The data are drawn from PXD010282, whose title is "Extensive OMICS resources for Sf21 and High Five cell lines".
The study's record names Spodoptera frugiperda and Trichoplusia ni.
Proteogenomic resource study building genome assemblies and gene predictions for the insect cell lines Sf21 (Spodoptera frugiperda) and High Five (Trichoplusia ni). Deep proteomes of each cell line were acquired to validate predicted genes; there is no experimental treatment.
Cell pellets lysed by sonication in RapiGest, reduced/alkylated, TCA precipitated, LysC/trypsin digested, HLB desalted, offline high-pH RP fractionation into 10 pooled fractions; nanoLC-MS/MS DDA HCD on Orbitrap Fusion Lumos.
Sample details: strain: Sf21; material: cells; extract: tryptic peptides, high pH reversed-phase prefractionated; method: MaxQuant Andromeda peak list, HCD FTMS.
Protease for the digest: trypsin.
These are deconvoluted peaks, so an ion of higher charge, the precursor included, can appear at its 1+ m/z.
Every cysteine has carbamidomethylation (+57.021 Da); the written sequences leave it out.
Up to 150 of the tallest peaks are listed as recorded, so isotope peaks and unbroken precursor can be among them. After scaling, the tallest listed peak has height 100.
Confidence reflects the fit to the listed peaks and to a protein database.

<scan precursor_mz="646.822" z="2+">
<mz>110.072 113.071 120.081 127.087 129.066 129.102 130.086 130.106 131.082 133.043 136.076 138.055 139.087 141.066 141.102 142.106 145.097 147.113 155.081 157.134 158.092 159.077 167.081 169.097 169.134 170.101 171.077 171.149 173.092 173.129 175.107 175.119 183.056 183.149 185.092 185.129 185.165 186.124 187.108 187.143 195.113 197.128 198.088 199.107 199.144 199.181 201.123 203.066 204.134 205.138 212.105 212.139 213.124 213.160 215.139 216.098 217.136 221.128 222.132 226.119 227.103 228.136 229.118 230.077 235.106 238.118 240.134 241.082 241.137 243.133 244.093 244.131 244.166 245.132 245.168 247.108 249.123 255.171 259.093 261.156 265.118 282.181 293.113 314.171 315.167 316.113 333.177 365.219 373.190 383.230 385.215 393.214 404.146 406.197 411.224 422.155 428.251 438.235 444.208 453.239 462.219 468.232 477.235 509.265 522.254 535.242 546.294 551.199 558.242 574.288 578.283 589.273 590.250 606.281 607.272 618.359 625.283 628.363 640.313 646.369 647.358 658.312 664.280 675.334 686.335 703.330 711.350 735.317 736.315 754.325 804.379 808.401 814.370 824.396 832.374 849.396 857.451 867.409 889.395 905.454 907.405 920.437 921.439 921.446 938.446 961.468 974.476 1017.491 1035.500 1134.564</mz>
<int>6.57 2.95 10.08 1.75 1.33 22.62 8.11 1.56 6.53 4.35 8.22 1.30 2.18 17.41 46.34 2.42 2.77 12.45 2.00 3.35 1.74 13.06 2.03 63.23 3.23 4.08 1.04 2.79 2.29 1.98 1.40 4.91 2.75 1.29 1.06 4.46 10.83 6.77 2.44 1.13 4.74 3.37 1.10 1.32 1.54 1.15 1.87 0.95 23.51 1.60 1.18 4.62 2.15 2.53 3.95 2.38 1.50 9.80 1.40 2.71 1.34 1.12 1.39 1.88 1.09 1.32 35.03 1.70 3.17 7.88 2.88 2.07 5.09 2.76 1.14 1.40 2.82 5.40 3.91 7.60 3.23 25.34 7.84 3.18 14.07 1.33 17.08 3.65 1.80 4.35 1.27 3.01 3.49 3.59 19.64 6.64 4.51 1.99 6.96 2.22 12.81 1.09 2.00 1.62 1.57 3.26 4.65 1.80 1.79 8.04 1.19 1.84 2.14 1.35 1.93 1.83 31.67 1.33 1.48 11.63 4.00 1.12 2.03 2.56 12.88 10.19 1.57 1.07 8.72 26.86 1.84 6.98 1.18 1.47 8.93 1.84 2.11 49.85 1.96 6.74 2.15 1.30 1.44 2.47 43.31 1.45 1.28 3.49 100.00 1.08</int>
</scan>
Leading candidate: GTVPALEYEEGK
ID confidence: 99%
Modifications: none | Intensity explained: 73% | Bond coverage: 10 of 11 | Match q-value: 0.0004 | Protein match: Glutathione S-transferase GST omega1 (SFRICE010915.2, A0A2H1WH63) | Position in protein: 65-76
Fragment matches: 129.102 -> y1-18, 130.086 -> y1-17, 130.106 -> y1-18 13C, 131.082 -> a2, 136.076 -> Y immonium, 141.066 -> b2-18, 141.102 -> int PA-28, 142.106 -> int PA-28 13C, 147.113 -> y1, 157.134 -> int AL-28, 159.077 -> b2, 169.097 -> int PA, 169.134 -> int VP-28, 170.101 -> int PA 13C, 173.129 -> int TV-28, 185.129 -> int AL, 186.124 -> y2-18, 187.108 -> y2-17, 197.128 -> int VP, 201.123 -> int TV, 204.134 -> y2, 205.138 -> y2 13C, 215.139 -> int LE-28, 240.134 -> b3-18, 241.082 -> int EE-18, 241.137 -> b3-18 13C, 243.133 -> int LE, 259.093 -> int EE, 265.118 -> int EY-28, 282.181 -> int PAL, 293.113 -> int EY, 314.171 -> int ALE, 315.167 -> y3-18, 316.113 -> int EEG, 333.177 -> y3, 404.146 -> int EYE-18, 406.197 -> int LEY, 411.224 -> int PALE, 422.155 -> int EYE, 444.208 -> y4-18, 462.219 -> y4, 477.235 -> int ALEY, 535.242 -> int LEYE, 551.199 -> int EYEE, 574.288 -> int PALEY, 607.272 -> y5-18, 625.283 -> y5, 703.330 -> int PALEYE, 736.315 -> y6-18, 754.325 -> y6, 849.396 -> y7-18, 867.409 -> y7, 920.437 -> y8-18, 921.439 -> y8-18 13C, 938.446 -> y8, 1017.491 -> y9-18, 1035.500 -> y9, 1134.564 -> y10